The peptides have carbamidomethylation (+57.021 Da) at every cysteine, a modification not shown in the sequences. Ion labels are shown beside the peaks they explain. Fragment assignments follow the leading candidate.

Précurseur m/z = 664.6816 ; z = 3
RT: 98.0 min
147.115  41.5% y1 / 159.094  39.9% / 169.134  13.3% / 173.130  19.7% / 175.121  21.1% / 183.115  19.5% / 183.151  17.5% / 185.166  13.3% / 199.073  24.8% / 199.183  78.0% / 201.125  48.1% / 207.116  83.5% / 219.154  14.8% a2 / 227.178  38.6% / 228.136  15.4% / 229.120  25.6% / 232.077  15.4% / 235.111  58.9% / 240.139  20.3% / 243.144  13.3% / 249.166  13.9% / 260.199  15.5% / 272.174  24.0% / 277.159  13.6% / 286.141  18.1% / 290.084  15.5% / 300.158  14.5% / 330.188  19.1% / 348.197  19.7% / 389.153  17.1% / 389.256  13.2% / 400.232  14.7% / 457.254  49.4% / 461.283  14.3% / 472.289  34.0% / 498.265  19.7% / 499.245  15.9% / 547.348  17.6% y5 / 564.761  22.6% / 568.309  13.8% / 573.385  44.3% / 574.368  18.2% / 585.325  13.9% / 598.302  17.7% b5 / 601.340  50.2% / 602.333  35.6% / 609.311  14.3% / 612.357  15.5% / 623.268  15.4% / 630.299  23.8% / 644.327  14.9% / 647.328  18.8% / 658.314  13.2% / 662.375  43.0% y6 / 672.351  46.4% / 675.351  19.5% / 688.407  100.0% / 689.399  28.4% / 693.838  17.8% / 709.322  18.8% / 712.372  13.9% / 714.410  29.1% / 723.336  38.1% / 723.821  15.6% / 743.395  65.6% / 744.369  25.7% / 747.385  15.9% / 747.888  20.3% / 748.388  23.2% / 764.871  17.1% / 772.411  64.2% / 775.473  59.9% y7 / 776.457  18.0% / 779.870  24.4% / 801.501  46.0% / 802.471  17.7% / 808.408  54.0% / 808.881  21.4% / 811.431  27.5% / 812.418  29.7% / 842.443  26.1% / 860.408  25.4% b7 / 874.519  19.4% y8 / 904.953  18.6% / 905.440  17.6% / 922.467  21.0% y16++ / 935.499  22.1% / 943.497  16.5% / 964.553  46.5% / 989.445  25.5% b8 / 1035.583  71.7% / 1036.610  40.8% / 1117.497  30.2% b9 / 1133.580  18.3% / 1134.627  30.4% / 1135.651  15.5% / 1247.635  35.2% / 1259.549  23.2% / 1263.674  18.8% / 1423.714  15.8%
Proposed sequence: FVDHVFDEQVIDSLTVK selected as M+1 [0.60] or FVDHVFDEQ[Deamidated]VIDSLTVK [0.20]

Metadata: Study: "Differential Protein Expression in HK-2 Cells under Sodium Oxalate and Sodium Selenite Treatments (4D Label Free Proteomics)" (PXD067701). Origin (species): Homo sapiens. Sample conditions: strain: HK-2; material: cells. The protease here was trypsin. MS instrument: Q Exactive | fragmentation: HCD.